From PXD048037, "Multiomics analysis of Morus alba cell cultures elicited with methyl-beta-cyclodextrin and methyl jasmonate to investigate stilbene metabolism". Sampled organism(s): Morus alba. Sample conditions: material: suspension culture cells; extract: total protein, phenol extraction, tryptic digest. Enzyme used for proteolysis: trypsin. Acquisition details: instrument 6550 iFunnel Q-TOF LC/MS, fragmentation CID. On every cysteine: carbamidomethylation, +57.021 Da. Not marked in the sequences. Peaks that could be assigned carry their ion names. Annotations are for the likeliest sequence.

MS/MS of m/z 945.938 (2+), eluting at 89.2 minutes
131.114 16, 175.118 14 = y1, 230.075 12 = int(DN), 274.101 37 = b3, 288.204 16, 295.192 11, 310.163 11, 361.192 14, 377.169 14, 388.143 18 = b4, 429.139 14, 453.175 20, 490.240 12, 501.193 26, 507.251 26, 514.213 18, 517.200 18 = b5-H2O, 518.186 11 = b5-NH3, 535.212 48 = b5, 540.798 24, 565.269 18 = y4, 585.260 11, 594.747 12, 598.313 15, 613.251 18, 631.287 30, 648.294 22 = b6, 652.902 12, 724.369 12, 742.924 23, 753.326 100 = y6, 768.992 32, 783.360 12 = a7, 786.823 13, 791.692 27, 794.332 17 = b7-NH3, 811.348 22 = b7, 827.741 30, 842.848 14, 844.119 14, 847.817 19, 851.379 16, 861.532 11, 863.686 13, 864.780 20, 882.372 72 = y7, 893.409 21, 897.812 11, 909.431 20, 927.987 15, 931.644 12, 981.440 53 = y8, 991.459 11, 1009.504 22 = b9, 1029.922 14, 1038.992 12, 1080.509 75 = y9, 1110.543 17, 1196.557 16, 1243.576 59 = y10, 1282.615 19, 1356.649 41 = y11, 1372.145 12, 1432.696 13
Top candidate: SADNFLYVVEGMQFDR
Estimated confidence: 0.99
Modifications: none
Molecular formula: C84H123N21O27S
Calculated monoisotopic mass: 1889.8618 Da
Backbone bonds with an ion: 10 of 15
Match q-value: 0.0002
Protein match: Chaperonin 60 subunit beta 2 (L484_005071, W9RVQ7)
Location: 239-254